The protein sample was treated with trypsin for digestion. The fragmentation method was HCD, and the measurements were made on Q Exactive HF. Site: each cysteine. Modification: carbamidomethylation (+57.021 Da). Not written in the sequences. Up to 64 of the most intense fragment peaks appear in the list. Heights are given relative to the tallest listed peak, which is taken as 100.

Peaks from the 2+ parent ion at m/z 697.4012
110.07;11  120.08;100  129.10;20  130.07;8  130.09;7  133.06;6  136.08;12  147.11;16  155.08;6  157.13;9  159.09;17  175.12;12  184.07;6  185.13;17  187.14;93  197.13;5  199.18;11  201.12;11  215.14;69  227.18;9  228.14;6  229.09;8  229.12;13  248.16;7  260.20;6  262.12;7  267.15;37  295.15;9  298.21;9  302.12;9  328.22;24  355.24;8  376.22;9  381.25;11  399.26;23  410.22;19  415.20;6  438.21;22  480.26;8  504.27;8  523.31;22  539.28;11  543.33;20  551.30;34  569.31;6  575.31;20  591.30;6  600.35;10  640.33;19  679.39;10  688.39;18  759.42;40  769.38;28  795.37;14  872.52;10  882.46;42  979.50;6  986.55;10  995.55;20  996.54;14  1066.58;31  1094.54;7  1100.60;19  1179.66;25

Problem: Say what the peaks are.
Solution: 129.10 is y1-H2O | 130.09 is y1-NH3 | 136.08 is Imm-Y | 147.11 is y1 | 157.13 is internal IA-CO | 185.13 is internal IA | 187.14 is a2 | 197.13 is b2-H2O | 199.18 is internal II-CO | 215.14 is b2 | 227.18 is internal II | 248.16 is y2 | 298.21 is internal IIA | 328.22 is b3 | 376.22 is y3 | 381.25 is b4-H2O | 399.26 is b4 | 539.28 is y4 | 640.33 is y5 | 688.39 is precursor-H2O 2+ | 769.38 is y6 | 882.46 is y7 | 995.55 is y8 | 1066.58 is y9 | 1179.66 is y10

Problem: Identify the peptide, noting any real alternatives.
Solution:
1. TIIAILETYQTK | 0.99

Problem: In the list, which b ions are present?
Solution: b2, b3 and b4.